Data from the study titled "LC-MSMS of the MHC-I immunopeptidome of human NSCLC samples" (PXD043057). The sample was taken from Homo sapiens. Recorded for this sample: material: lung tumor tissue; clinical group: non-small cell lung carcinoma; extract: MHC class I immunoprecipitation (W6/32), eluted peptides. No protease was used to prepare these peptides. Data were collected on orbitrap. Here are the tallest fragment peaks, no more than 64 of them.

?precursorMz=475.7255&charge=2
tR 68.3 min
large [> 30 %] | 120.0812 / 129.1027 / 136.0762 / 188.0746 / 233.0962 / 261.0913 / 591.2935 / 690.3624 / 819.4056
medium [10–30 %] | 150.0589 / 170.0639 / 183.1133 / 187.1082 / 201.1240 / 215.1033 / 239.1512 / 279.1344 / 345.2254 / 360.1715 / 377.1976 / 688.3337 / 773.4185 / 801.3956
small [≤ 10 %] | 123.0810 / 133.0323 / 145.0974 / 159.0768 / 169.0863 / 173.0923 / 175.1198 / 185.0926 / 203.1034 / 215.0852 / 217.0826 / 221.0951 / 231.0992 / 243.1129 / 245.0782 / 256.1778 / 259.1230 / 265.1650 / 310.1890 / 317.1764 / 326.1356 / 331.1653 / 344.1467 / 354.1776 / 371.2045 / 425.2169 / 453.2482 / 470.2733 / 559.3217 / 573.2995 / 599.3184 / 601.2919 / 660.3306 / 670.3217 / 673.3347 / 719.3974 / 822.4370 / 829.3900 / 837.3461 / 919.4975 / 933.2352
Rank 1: MEVDVRAM
Est. probability: 0.99
PTMs: none; Elemental formula: C38H67N11O13S2; Mass error: +0.3 ppm; Share of listed intensity explained: 52%; Backbone bonds with an ion: 6 of 7; Protein: Sphingosine-1-phosphate lyase 1 (SGPL1, O95470); Measured neutral mass: 949.436 Da; Order not fixed by the main ion series: D4-V5
Fragment annotation:
| m/z | ion |
|---|---|
| 690.3624 | y6 |
| 233.0962 | a2 |
| 591.2935 | y5 |
| 819.4056 | y7 |
| 261.0913 | b2 |
| 801.3956 | b7 |
| 377.1976 | y3 |
| 150.0589 | y1 |
| 360.1715 | y3-NH3 |
| 215.1033 | VD internal |
| 187.1082 | VD-CO internal |
| 256.1778 | VR internal |
| 470.2733 | VDVR internal |
| 326.1356 | EVD-H2O internal |
| 344.1467 | EVD internal |
| 673.3347 | y6-NH3 |
| 221.0951 | y2 |
| 371.2045 | DVR internal |